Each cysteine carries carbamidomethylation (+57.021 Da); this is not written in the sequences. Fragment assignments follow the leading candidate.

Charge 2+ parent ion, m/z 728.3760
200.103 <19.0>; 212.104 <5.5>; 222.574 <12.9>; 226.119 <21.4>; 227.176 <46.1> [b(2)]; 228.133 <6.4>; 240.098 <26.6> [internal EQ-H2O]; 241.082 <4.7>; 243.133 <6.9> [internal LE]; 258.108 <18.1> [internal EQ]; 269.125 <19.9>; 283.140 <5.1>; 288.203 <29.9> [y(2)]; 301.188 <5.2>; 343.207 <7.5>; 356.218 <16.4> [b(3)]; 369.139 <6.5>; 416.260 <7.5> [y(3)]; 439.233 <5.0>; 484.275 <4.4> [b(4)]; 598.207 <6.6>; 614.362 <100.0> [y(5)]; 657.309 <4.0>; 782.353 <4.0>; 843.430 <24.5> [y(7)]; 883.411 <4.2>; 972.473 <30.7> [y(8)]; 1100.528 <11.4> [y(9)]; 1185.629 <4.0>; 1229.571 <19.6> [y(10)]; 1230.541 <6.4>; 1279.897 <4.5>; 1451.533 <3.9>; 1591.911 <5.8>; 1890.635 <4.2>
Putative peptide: LLEQENDPTQLR (0.99)
PTMs: none | Formula: C61H102N18O23 | Bonds covered: 7 of 11 | Observed mass: 1454.737 Da

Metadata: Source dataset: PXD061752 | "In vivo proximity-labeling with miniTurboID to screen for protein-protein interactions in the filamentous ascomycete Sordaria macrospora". The specimen is from Sordaria macrospora. Conditions of this sample: material: mycelium, biotin affinity-enriched proteins; medium: Biomalt maize medium. The protein sample was treated with trypsin for digestion. Measured on Q Exactive HF. Fragment m/z values are singly charged equivalents where a charge could be assigned, and as recorded otherwise.